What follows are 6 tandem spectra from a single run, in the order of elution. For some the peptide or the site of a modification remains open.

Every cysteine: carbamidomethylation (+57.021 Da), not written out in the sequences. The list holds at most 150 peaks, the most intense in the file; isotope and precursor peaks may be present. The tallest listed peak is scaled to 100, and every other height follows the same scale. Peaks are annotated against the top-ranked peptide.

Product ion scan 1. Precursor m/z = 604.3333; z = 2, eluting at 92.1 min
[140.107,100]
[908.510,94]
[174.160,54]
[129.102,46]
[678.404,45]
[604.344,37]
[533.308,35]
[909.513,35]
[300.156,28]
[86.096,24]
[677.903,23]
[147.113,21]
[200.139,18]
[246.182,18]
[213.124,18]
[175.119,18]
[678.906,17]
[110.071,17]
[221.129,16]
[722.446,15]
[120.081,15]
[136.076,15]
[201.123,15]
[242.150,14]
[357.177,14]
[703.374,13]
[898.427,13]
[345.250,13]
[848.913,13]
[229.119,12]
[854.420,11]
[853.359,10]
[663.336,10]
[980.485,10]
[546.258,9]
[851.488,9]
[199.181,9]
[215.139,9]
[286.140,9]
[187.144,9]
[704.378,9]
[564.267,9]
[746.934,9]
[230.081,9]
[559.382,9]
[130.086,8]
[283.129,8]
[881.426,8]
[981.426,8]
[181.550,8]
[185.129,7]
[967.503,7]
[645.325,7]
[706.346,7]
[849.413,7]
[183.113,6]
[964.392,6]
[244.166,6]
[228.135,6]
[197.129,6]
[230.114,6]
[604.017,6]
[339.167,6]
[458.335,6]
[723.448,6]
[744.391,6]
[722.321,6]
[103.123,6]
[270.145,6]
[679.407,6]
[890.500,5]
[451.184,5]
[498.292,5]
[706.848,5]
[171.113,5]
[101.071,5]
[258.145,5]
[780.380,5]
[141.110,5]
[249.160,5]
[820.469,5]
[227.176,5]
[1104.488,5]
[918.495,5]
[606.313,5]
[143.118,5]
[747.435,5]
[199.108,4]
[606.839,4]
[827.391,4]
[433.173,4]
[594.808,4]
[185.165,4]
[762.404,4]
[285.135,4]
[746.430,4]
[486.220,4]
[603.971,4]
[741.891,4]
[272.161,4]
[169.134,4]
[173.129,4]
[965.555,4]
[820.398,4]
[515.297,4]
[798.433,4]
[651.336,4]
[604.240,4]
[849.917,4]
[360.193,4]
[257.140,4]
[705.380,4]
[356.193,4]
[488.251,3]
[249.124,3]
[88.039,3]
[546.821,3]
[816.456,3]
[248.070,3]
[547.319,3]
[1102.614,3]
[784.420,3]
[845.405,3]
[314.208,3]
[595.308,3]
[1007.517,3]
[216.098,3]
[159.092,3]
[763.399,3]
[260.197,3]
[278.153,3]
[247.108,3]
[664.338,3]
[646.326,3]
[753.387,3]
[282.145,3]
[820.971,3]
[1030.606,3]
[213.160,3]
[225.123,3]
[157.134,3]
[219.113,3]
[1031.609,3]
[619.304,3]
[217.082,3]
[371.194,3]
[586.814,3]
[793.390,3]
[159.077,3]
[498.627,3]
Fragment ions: y1 +K 147.11, y2 +V 246.18, y3 +V 345.25, y4 +L 458.34, y5 +T 559.38, y6 +Y 722.45, y7 +E 851.49, y8 +G 908.51, y9 2+ +K[Propionyl] 546.82, b2 +DK[Propionyl] 300.16, b3 +G 357.18, b4 +E 486.22, y1-H2O 129.10, y1-NH3 130.09, y8-H2O 890.50, b2-H2O 282.15, b2-NH3 283.13, b3-H2O 339.17, b7-H2O 845.41, a1 88.04, a2 272.16, internal-TLV 314.21, internal-K[Propionyl]GE 371.19, internal-GEYT 451.18, immonium L/I 86.10, immonium Y 136.08, y9 2+ M+1 547.32, y6 M+1 723.45, y8 M+1 909.51
Top candidate: DK[Propionyl]GEYTLVVK 0.90
Elemental formula: C55H90N12O18
Mass error: +2.0 ppm
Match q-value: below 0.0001
Neutral mass: 1206.652 Da
Residues the ladder does not order: none

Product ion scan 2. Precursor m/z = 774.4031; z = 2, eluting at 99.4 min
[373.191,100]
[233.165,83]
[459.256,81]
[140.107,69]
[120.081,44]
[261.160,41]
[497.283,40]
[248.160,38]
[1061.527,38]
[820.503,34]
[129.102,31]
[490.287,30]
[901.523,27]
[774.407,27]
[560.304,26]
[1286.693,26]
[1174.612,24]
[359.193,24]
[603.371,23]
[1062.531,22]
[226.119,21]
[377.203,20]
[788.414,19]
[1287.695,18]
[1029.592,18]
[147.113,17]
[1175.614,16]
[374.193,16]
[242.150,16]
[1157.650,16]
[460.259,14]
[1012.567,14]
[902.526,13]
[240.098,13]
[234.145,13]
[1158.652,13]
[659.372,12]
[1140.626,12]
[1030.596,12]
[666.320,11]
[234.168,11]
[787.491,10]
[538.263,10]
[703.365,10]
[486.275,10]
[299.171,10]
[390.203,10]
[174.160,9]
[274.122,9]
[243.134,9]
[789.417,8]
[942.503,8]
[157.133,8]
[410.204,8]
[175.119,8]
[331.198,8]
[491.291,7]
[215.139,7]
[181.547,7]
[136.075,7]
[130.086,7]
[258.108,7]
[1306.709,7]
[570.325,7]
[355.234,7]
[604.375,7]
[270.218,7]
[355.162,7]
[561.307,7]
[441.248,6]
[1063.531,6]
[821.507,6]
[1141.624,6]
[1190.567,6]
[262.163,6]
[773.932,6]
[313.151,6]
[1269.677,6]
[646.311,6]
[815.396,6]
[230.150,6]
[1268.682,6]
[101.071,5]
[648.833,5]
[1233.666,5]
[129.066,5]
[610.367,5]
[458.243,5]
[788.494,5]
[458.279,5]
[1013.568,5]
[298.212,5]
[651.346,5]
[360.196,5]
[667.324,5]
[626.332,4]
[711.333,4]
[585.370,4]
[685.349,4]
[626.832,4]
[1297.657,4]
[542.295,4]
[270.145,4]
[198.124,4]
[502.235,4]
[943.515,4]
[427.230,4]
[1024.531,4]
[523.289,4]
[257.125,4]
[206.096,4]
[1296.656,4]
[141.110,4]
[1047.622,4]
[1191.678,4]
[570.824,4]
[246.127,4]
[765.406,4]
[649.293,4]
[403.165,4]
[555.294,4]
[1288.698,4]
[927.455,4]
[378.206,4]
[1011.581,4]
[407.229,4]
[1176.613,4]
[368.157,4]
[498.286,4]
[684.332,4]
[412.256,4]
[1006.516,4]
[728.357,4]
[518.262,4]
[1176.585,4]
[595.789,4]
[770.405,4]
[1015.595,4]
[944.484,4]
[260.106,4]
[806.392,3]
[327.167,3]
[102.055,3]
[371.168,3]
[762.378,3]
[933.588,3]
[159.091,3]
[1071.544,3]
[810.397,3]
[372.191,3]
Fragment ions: y1 +K 147.11, y2 +S 234.15, y4 +PQ 459.26, y5 +T 560.30, y6 +V 659.37, y7 +E 788.41, y9 +CI 1061.53, y10 +L 1174.61, b3 +MGK[Propionyl] 373.19, b4 +L 486.28, b5 +C 646.31, y1-H2O 129.10, y1-NH3 130.09, y4-H2O 441.25, y5-H2O 542.30, y7-H2O 770.41, a4 458.28, internal-PQS 313.15, internal-TPQ 327.17, internal-GK[Propionyl]L 355.23, internal-CIE 403.17, internal-K[Propionyl]LC 458.24, internal-CIEV 502.24, immonium Q 101.07, immonium E 102.06, b3 M+1 374.19, y4 M+1 460.26, y5 M+1 561.31, y7 M+1 789.42, y9 M+1 1062.53, y9 M+2 1063.53, y10 M+1 1175.61, y10 M+2 1176.61
Top candidate: MGK[Propionyl]LCIEVTPQSK at M+1 0.90
Elemental formula: C66H115N17O21S2
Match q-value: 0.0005
Neutral mass: 1546.792 Da (M+1 peak)
Residues the ladder does not order: M1-K3, P10-Q11

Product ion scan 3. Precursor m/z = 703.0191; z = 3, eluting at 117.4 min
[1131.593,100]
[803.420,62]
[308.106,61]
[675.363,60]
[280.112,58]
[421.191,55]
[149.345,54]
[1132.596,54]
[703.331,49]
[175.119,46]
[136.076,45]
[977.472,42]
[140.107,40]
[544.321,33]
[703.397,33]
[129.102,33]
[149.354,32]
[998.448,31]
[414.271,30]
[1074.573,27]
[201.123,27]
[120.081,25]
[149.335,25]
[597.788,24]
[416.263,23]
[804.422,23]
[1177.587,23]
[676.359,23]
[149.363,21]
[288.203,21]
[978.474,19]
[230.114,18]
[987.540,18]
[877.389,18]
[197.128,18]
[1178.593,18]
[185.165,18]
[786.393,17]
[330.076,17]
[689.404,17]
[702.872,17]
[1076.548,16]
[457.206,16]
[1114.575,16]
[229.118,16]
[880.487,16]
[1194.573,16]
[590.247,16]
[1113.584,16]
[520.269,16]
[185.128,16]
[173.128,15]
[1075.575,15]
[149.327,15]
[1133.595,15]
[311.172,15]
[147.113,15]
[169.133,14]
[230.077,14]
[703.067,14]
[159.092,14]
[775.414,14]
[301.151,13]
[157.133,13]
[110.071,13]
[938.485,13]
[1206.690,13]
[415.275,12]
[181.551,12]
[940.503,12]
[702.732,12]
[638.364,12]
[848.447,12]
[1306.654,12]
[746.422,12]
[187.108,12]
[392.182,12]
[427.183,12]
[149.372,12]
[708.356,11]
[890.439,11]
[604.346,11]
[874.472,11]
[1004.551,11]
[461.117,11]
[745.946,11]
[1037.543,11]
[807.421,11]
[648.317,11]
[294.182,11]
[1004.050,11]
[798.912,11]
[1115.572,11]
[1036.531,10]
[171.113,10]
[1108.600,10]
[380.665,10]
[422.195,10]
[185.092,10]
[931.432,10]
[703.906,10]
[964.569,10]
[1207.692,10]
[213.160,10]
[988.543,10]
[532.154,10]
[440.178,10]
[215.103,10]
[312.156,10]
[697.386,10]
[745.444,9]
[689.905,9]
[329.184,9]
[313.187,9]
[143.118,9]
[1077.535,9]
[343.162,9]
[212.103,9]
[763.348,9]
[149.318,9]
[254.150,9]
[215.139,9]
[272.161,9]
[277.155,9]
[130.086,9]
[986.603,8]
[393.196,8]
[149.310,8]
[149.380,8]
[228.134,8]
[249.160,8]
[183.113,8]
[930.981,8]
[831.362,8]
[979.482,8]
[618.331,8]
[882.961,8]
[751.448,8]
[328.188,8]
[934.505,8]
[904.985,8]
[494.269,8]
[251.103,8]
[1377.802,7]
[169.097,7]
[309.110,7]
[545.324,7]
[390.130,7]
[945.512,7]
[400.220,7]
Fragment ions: y1 +R 175.12, y2 +I 288.20, y3 +Q 416.26, y4 +Q 544.32, y5 +M 675.36, y6 +Q 803.42, y7 +K[Propionyl] 987.54, y8 +S 1074.57, y9 +G 1131.59, b2 +CF 308.11, b3 +I 421.19, b6 +VGA 648.32, b7 +D 763.35, b8 +N 877.39, y6-NH3 786.39, y9-H2O 1113.58, y9-NH3 1114.58, a2 280.11, a3 393.20, internal-VGA 228.13, internal-GSK[Propionyl]-H2O 311.17, internal-GSK[Propionyl] 329.18, internal-VGAD 343.16, internal-SK[Propionyl]Q 400.22, immonium F 120.08, b2 M+1 309.11, b3 M+1 422.20, y4 M+1 545.32, y6 M+1 804.42, y7 M+1 988.54, y8 M+1 1075.58, y9-NH3 M+1 1115.57, y9 M+1 1132.60, y9 M+2 1133.60
Top candidate: CFIVGADNVGSK[Propionyl]QMQQIR 0.90
Elemental formula: C89H147N27O28S2
Mass error: +0.2 ppm
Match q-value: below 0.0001
Neutral mass: 2106.035 Da
Residues the ladder does not order: C1-F2, V4-A6

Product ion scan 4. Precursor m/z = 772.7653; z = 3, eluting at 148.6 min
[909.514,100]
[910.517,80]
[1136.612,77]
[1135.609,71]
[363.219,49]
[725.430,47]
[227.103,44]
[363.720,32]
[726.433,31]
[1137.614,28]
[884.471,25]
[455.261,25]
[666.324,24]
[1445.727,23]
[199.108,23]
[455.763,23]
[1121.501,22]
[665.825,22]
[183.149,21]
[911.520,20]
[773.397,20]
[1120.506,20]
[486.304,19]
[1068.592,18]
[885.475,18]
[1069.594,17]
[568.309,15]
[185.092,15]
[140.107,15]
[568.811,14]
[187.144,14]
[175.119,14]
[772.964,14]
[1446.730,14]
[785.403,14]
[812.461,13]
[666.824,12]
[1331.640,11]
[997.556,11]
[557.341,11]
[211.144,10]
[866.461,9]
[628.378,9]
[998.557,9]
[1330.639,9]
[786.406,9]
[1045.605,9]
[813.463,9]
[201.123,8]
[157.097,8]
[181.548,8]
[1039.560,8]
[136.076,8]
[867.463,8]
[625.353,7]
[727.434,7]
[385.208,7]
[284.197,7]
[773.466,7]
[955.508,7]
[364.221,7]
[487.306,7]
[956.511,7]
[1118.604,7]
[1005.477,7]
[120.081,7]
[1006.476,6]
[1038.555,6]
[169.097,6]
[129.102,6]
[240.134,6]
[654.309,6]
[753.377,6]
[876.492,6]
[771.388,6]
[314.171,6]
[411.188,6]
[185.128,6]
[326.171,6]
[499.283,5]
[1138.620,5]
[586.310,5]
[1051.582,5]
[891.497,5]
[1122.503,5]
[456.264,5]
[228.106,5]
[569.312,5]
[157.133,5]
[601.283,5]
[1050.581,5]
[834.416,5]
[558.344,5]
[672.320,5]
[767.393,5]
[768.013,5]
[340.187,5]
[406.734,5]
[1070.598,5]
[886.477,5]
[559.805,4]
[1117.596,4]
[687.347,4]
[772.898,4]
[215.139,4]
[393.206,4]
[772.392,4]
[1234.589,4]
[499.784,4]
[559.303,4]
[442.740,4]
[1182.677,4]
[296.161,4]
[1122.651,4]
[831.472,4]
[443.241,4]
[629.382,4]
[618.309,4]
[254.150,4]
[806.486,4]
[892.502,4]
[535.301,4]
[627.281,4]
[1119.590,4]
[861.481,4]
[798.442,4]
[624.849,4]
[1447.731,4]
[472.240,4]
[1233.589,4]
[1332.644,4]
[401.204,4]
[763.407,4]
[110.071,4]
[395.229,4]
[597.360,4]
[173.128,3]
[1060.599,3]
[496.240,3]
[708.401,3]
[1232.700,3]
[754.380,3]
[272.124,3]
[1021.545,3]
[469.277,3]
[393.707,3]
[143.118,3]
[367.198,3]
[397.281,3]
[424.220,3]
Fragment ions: y1 +R 175.12, y4 +PTL 486.30, y5 +A 557.34, y6 +A 628.38, y7 +P 725.43, y7 2+ 363.22, y8 +S 812.46, y8 2+ 406.73, y9 +P 909.51, y9 2+ 455.26, y10 +E 1038.56, y11 +P 1135.61, y11 2+ 568.31, y12 2+ +L 624.85, b2 +LS 201.12, b4 +AE 401.20, b5 +A 472.24, b6 +E 601.28, b7 +K[Propionyl] 785.40, b7 2+ 393.21, b8 +V 884.47, b8 2+ 442.74, b9 +L 997.56, b9 2+ 499.28, b10 +A 1068.59, y4-NH3 469.28, y7-NH3 708.40, y9-H2O 891.50, y11-H2O 1117.60, y11-H2O 2+ 559.30, b3-H2O 254.15, b7-H2O 767.39, b8-H2O 866.46, b10-H2O 1050.58, b19-H2O 2+ 955.51, a2 173.13, internal-PS-CO 157.10, internal-LA-CO 157.13, internal-PA 169.10, internal-LP-CO 183.15, internal-PS 185.09, internal-LA 185.13, internal-TL-CO 187.14, internal-PT 199.11, internal-LP 211.14, internal-TL 215.14, internal-PE 227.10, internal-PAA 240.13, internal-AEA 272.12, internal-K[Propionyl]V 284.20, internal-EK[Propionyl]-H2O 296.16, internal-EK[Propionyl] 314.17, internal-LPE 340.19, internal-AEK[Propionyl]-H2O 367.20, internal-AEK[Propionyl] 385.21, internal-K[Propionyl]VL 397.28, internal-PEPS 411.19, internal-PSPAA 424.22, internal-PE M+1 228.11, y7 2+ M+1 363.72, y7 2+ M+2 364.22, b7 2+ M+1 393.71, b8 2+ M+1 443.24, y9 2+ M+1 455.76, y9 2+ M+2 456.26, y4 M+1 487.31, b9 2+ M+1 499.78, y5 M+1 558.34, y11-H2O 2+ M+1 559.81, y11 2+ M+1 568.81, y11 2+ M+2 569.31, y6 M+1 629.38, y7 M+1 726.43, y7 M+2 727.43, b7 M+1 786.41, y8 M+1 813.46, b8-H2O M+1 867.46, b8 M+1 885.48, b8 M+2 886.48, y9-H2O M+1 892.50, y9 M+1 910.52, y9 M+2 911.52, b9 M+1 998.56, y10 M+1 1039.56, b10-H2O M+1 1051.58, b10 M+1 1069.59, b10 M+2 1070.60, y11 M+1 1136.61, y11 M+2 1137.61, y11 M+3 1138.62
Top candidate: LSAEAEK[Propionyl]VLALPEPSPAAPTLR 0.90
Elemental formula: C104H174N26O33
Mass error: +0.2 ppm
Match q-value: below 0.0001
Neutral mass: 2315.274 Da
Residues the ladder does not order: L1-S2, A3-E4, P19-L21

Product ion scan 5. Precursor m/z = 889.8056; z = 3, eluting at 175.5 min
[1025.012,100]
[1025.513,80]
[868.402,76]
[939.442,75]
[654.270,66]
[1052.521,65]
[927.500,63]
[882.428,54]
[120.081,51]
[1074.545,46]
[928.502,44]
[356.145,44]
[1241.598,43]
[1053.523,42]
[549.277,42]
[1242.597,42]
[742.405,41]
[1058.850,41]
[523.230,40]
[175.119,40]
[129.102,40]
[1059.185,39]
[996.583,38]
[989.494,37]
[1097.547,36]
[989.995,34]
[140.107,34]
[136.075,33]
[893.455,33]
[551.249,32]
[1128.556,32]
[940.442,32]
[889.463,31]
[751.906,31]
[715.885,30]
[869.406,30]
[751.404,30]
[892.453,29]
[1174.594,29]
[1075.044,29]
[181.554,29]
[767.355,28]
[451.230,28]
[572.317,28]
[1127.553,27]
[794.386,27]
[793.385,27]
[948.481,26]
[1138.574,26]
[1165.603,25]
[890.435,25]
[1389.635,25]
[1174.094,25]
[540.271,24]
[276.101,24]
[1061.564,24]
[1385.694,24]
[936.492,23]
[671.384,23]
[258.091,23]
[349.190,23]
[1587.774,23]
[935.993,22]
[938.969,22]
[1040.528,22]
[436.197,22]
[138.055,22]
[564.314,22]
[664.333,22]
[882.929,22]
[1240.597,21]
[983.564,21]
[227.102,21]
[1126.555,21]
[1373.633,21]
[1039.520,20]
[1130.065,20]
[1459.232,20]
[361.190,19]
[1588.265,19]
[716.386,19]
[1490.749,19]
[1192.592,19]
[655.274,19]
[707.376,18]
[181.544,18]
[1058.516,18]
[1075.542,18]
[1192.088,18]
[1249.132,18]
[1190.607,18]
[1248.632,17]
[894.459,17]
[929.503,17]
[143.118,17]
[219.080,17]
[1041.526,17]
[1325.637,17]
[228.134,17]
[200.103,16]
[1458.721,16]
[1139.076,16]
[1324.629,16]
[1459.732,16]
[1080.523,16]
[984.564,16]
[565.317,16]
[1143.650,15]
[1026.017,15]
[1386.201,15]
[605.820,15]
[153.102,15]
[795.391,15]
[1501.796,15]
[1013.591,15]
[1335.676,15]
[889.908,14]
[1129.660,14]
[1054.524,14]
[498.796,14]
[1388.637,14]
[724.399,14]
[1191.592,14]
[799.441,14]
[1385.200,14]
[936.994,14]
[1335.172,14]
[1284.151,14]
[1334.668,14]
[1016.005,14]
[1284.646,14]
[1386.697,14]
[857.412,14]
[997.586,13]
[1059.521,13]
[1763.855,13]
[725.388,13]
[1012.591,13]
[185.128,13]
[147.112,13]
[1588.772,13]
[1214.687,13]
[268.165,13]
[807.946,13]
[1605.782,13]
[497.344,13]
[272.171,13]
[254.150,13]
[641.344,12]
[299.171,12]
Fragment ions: y1 +R 175.12, y3 +CT 436.20, y4 +S 523.23, y5 +M 654.27, y6 +L 767.36, y7 +T 868.40, y8 +A 939.44, y9 +L 1052.52, y10 +I 1165.60, b4 497.34, b9 996.58, b9 2+ 498.80, b10 +F 1143.65, b11 +A 1214.69, b13 2+ +TD 715.89, b14 +A 1501.80, b14 2+ 751.40, b15 2+ +I 807.95, b13-NH3 2+ 707.38, b14-H2O 2+ 742.41, internal-NVF 361.19, immonium F 120.08, y5 M+1 655.27, b13 2+ M+1 716.39, b14 2+ M+1 751.91, y7 M+1 869.41, y8 M+1 940.44, b9 M+1 997.59, y9 M+1 1053.52, y9 M+2 1054.52
Top candidate: KLAK[Propionyl]TQGNVFATDAILATLMSCTR at M+1 0.70; else K[Propionyl]LAKTQGNVFATDAILATLMSCTR at M+1 0.05
The site of the modification is ambiguous.
Neutral mass: 2666.395 Da (M+1 peak)

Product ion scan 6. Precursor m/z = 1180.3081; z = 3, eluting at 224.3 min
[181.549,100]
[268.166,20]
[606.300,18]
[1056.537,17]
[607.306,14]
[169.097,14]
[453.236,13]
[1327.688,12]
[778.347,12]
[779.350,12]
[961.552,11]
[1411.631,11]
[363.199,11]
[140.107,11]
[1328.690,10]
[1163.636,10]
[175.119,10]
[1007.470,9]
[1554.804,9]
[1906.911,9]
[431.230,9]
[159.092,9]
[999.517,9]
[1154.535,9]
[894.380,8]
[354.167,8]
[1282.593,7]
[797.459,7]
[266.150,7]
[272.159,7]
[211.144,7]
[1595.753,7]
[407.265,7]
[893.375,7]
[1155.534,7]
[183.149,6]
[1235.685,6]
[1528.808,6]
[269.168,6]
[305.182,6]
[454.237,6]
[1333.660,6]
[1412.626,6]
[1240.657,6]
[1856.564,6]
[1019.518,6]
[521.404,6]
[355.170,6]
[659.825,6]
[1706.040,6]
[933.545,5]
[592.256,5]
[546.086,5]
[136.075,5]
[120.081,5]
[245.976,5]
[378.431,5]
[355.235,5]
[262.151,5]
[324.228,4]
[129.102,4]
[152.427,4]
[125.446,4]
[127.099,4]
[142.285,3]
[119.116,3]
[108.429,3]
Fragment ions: y3 +ASK 305.18, y9 999.52, y10 +G 1056.54, y11 +K[Propionyl] 1240.66, y12 +S 1327.69, b3 +LLQ 355.24, b9 961.55, y1-H2O 129.10, immonium F 120.08, immonium W 159.09, y12 M+1 1328.69
Top candidate: LLQPPAPIMPLDTNWPLLTVSK[Propionyl]GFFEGTIASK at M+1 0.40
Neutral mass: 3537.902 Da (M+1 peak)

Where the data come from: The study's record names Escherichia coli and Homo sapiens. The study tests whether pre-fixing cells with 4% formaldehyde, optionally followed by Triton X-100 permeabilization, preserves cell structure and improves in situ protein labeling and crosslinking for crosslinking mass spectrometry. These runs are monovalent NHS-ester labeling experiments in A549 lung carcinoma cells, comparing live cells with formaldehyde-fixed and fixed plus permeabilized cells, to measure the percent of the proteome labeled. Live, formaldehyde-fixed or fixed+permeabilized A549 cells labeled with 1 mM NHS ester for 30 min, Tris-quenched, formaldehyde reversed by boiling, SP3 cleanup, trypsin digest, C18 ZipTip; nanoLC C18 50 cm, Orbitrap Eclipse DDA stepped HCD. Protein digestion was performed with trypsin. Instrument = Orbitrap Eclipse; fragmentation = HCD.